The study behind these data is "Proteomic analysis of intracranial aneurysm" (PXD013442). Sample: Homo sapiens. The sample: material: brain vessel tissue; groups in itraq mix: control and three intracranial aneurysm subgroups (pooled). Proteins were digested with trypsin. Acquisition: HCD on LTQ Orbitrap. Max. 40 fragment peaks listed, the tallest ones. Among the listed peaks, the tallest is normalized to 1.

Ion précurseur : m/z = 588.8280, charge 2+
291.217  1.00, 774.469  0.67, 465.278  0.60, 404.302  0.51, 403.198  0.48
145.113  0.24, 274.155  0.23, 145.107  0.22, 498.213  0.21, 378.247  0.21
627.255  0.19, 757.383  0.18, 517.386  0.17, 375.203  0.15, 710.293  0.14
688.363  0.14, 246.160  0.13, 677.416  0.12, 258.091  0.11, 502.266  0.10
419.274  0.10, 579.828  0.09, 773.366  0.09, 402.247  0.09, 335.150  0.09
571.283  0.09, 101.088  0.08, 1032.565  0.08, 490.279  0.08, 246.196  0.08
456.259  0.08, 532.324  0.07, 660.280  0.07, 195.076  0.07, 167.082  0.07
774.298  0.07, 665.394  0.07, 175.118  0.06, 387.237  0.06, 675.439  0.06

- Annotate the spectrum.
  y(1) (291.22) | y(2) (404.30) | y(3) (517.39) | y(4) (677.42) | y(5) (774.47) | b(1) (274.16) | b(2) (403.20) | b(4) (660.28) | b(5) (773.37) | a(1) (246.16) | a(2) (375.20) | precursor-H2O^2 (579.83) | internal PC[+57.0215] (258.09)

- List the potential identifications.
  [+144.1021]-EEPC[+57.0215]LLK[+144.1021], 99%

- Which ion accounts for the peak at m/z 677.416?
  Peak at m/z 677.416, assigned y(4): the last 4 residues (CLLK), charge 1+.